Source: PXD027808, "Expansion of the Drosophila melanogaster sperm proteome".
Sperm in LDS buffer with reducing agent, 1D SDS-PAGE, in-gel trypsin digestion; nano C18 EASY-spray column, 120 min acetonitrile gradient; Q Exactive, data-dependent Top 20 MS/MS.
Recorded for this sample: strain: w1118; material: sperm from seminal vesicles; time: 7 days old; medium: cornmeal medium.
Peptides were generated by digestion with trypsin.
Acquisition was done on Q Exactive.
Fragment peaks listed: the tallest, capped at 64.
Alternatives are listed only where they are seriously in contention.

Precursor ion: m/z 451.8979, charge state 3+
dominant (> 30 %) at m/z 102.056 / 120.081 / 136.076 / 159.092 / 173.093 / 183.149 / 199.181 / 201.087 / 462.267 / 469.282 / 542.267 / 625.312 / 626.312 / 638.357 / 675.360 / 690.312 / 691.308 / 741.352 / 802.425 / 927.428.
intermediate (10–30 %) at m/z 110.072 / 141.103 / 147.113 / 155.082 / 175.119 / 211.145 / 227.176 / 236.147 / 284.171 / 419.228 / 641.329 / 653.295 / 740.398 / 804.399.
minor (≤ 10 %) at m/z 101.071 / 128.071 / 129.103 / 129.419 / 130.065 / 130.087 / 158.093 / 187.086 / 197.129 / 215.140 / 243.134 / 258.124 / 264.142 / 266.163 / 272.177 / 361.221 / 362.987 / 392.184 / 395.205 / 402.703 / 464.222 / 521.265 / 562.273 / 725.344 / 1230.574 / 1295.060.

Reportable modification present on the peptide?
No, none.

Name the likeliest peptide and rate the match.
#1 AELLWAQEEHK (prob. 99%)

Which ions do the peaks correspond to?
immonium Q 101.071, immonium E 102.056, immonium H 110.072, y1-H2O 129.103, y1-NH3 130.087, y1 147.113, immonium W 159.092, a2 173.093, b2 201.087, y2-H2O 266.163, y2 284.171, y3-H2O 395.205, y7²⁺ 464.222, y5-NH3 653.295, y6 741.352, y7 927.428

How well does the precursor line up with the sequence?
Since the calculated m/z is 451.8981, the error works out to -0.4 ppm.